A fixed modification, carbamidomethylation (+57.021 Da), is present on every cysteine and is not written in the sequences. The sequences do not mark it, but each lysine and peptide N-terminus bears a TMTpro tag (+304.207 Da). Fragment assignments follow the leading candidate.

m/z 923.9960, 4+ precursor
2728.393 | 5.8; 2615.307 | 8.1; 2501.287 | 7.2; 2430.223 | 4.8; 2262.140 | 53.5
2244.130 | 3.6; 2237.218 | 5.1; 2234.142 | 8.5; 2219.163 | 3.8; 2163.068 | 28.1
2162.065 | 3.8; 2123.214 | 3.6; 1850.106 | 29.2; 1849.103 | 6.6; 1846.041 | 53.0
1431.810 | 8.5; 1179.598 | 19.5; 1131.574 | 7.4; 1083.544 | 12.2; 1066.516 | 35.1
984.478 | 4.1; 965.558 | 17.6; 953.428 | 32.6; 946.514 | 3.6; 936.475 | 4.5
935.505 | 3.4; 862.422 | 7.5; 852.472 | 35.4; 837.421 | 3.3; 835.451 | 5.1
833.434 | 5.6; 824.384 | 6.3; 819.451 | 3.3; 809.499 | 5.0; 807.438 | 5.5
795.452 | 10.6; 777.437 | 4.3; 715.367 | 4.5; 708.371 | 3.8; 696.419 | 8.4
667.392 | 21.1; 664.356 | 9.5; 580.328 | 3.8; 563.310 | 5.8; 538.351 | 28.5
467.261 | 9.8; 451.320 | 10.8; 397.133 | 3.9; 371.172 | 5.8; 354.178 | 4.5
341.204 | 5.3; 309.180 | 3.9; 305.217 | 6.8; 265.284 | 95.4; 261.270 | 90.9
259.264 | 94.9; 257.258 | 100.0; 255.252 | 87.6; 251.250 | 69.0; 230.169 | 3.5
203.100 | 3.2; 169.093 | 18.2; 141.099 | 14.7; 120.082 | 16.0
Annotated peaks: 120.082 imm. F, 354.178 PAAN internal, 451.320 y1, 467.261 PAANI internal, 538.351 y2, 563.310 b3, 664.356 b4, 667.392 y3, 708.371 DCK internal, 777.437 y4-H2O, 795.452 y4, 807.438 DCKV internal, 824.384 b5, 835.451 y5-NH3, 852.472 y5, 953.428 b6, 965.558 y6, 1066.516 b7, 1131.574 b14(2+), 1179.598 b8, 1431.810 y11, 2123.214 y14, 2163.068 b13, 2234.142 a14, 2244.130 b14-H2O, 2262.140 b14, 2430.223 b16, 2615.307 b18, 2728.393 b19
Leading candidate: GSNTCELIFEDCKVPAANILGQESK
ID confidence: 0.99
Modified residues: only the fixed ones | Formula: C141[13C]21H265N35[15N]6O51S2 | Calculated mass: 3691.9371 Da | Precursor mass error: +4.8 ppm | Bond coverage: 17 of 24 | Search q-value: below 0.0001 | From protein: Isovaleryl-CoA dehydrogenase, mitochondrial (Ivd, A0A9J7G720) | Location: 276-300 | Neutral mass: 3691.955 Da
Probable co-eluting peptide: LGEDNINVVEGNEQFISASK, charge 3, m/z 924.50; its peaks: 696.419 y4, 809.499 y5, 833.434 b5, 946.514 b6

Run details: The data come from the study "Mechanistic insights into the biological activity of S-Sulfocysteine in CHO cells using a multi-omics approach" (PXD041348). Biological source: Cricetulus griseus. Conditions of this sample: run type: fraction series; strain: CHO-K1 GS; material: cells; extract: tryptic peptides, high pH reversed-phase fraction; fraction: fraction 3. The enzyme used for digestion was trypsin. Spectrometer: timsTOF Pro.